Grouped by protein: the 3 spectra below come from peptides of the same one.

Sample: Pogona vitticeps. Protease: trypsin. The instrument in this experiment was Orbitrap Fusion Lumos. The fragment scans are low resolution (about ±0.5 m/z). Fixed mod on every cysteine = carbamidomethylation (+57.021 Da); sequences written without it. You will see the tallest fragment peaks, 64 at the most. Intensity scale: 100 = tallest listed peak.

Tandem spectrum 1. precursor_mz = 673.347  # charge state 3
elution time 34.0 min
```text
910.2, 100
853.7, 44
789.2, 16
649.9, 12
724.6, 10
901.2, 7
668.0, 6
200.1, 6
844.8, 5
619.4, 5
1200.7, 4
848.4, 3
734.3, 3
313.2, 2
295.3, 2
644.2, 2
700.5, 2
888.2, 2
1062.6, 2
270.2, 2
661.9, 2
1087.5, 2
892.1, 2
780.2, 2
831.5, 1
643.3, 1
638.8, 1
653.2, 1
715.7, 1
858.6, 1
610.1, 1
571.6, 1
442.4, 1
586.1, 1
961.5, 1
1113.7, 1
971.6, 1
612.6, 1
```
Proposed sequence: AKLEETQRTLNDTNTQR
Confidence in the match: very high, 99%
Lower-ranked matches: none in contention
Peak assignments:
```text
910.2, 100 <y15++>
853.7, 44 <y14++>
789.2, 16 <y13++>
649.9, 12 <y16+++>
724.6, 10 <y12++>
901.2, 7 <?>
668.0, 6 <?>
200.1, 6 <b2>
844.8, 5 <?>
619.4, 5 <y5>
1200.7, 4 <y10-H2O>
848.4, 3 <y7>
734.3, 3 <y6>
313.2, 2 <b3>
295.3, 2 <b3-H2O>
644.2, 2 <?>
700.5, 2 <b12++>
888.2, 2 <?>
1062.6, 2 <y9>
270.2, 2 <?>
661.9, 2 <?>
1087.5, 2 <?>
892.1, 2 <?>
780.2, 2 <?>
831.5, 1 <?>
643.3, 1 <?>
638.8, 1 <?>
653.2, 1 <?>
715.7, 1 <?>
858.6, 1 <?>
610.1, 1 <?>
571.6, 1 <?>
442.4, 1 <?>
586.1, 1 <?>
961.5, 1 <y8>
1113.7, 1 <?>
971.6, 1 <?>
612.6, 1 <?>
```

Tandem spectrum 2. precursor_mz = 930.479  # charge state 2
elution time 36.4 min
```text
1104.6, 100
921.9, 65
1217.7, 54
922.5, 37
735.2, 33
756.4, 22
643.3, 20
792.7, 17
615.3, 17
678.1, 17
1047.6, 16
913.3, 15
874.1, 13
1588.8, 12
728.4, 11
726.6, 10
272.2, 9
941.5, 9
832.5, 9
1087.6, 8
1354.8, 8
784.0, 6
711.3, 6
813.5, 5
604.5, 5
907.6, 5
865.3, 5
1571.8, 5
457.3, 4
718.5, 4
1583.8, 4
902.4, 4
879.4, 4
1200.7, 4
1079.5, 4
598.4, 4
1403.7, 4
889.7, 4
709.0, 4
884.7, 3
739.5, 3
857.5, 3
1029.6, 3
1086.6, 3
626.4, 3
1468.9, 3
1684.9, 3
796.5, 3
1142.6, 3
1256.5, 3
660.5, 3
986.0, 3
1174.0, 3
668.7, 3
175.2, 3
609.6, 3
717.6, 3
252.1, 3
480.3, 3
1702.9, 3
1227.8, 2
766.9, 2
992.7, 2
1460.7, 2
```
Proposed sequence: LYDNHLGKSNNFGKPR
Confidence in the match: very high, 99%
Lower-ranked matches: none in contention
Peak assignments:
```text
1104.6, 100 <y10>
921.9, 65 <prec-H2O++>
1217.7, 54 <y11>
922.5, 37 <?>
735.2, 33 <y13++>
756.4, 22 <b6>
643.3, 20 <b5>
792.7, 17 <y14++>
615.3, 17 <a5>
678.1, 17 <y12++>
1047.6, 16 <y9>
913.3, 15 <?>
874.1, 13 <y15++>
1588.8, 12 <b14>
728.4, 11 <a6>
726.6, 10 <?>
272.2, 9 <y2>
941.5, 9 <b8>
832.5, 9 <y7>
1087.6, 8 <y10-NH3>
1354.8, 8 <y12>
784.0, 6 <?>
711.3, 6 <?>
813.5, 5 <b7>
604.5, 5 <y5>
907.6, 5 <?>
865.3, 5 <?>
1571.8, 5 <b14-NH3>
457.3, 4 <y4>
718.5, 4 <y6>
1583.8, 4 <y14>
902.4, 4 <?>
879.4, 4 <?>
1200.7, 4 <y11-NH3>
1079.5, 4 <?>
598.4, 4 <?>
1403.7, 4 <b12>
889.7, 4 <?>
709.0, 4 <?>
884.7, 3 <?>
739.5, 3 <b6-NH3>
857.5, 3 <?>
1029.6, 3 <y9-H2O>
1086.6, 3 <y10-H2O>
626.4, 3 <b5-NH3>
1468.9, 3 <y13>
1684.9, 3 <?>
796.5, 3 <b7-NH3>
1142.6, 3 <b10>
1256.5, 3 <?>
660.5, 3 <?>
986.0, 3 <?>
1174.0, 3 <?>
668.7, 3 <?>
175.2, 3 <y1>
609.6, 3 <y11++>
717.6, 3 <?>
252.1, 3 <?>
480.3, 3 <?>
1702.9, 3 <?>
1227.8, 2 <?>
766.9, 2 <?>
992.7, 2 <?>
1460.7, 2 <b13>
```

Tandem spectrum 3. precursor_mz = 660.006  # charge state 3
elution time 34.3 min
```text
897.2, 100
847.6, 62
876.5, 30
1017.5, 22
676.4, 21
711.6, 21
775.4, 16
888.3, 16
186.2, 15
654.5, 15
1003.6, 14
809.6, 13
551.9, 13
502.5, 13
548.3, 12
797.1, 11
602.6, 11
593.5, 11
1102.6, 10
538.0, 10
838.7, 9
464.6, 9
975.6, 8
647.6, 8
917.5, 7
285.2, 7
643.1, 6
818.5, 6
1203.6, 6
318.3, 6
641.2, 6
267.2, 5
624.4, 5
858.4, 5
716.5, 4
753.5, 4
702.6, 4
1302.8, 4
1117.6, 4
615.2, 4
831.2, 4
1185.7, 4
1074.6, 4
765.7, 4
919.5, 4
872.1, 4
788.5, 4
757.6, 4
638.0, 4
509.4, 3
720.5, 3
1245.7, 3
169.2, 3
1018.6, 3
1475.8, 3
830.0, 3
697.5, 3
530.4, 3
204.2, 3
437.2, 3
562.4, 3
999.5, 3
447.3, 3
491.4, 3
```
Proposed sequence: GKVTSREGGMVTVQTENGK
Confidence in the match: very high, 99%
Lower-ranked matches: none in contention
Peak assignments:
```text
897.2, 100 <y17++>
847.6, 62 <y16++>
876.5, 30 <y8>
1017.5, 22 <?>
676.4, 21 <y6>
711.6, 21 <?>
775.4, 16 <y7>
888.3, 16 <b17++ or y17-H2O++>
186.2, 15 <b2>
654.5, 15 <?>
1003.6, 14 <b10>
809.6, 13 <?>
551.9, 13 <b11++>
502.5, 13 <b10++>
548.3, 12 <y5>
797.1, 11 <y15++>
602.6, 11 <b12++>
593.5, 11 <b12-H2O++>
1102.6, 10 <b11>
538.0, 10 <?>
838.7, 9 <y16-H2O++>
464.6, 9 <?>
975.6, 8 <y9>
647.6, 8 <?>
917.5, 7 <?>
285.2, 7 <b3>
643.1, 6 <?>
818.5, 6 <?>
1203.6, 6 <b12>
318.3, 6 <y3>
641.2, 6 <?>
267.2, 5 <b3-H2O>
624.4, 5 <?>
858.4, 5 <y8-H2O>
716.5, 4 <?>
753.5, 4 <y14++>
702.6, 4 <?>
1302.8, 4 <b13>
1117.6, 4 <?>
615.2, 4 <?>
831.2, 4 <?>
1185.7, 4 <b12-H2O>
1074.6, 4 <?>
765.7, 4 <?>
919.5, 4 <?>
872.1, 4 <?>
788.5, 4 <?>
757.6, 4 <?>
638.0, 4 <?>
509.4, 3 <?>
720.5, 3 <?>
1245.7, 3 <?>
169.2, 3 <b2-NH3>
1018.6, 3 <?>
1475.8, 3 <?>
830.0, 3 <?>
697.5, 3 <?>
530.4, 3 <?>
204.2, 3 <y2>
437.2, 3 <?>
562.4, 3 <?>
999.5, 3 <?>
447.3, 3 <y4>
491.4, 3 <?>
```

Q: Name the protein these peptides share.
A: Myosin-6 (LOC110087834, A0ABM5EJ37).